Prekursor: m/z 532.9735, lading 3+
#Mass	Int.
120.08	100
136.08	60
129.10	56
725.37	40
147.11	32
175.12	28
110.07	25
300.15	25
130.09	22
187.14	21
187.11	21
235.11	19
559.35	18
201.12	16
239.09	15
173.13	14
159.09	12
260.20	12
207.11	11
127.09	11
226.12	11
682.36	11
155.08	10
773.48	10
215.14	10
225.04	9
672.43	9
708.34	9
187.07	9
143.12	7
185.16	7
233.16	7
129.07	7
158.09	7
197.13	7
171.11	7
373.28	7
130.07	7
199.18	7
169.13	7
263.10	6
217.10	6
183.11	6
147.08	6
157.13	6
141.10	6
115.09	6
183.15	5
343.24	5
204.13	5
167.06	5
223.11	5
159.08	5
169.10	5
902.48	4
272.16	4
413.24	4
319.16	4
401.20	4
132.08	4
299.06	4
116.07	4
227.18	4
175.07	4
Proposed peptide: RPK(carb)AGGDVTLGELLK (prob. 60%) / (carb)-RPKAGGDVTLGELLK (prob. 20%)
The peaks do not settle the modification site.
Measured neutral mass: 1595.899 Da
Fragment matches for the leading candidate:
mz,ion
147.11,y1
260.20,y2
373.28,y3
187.14,y3++
559.35,y5
672.43,y6
773.48,y7
725.37,b7
129.10,y1-H2O
130.09,y1-NH3
708.34,b7-NH3
272.16,TLG internal
300.15,LGE internal
401.20,TLGE internal
413.24,LGEL internal

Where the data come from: The digestion used trypsin. Fragmented using HCD.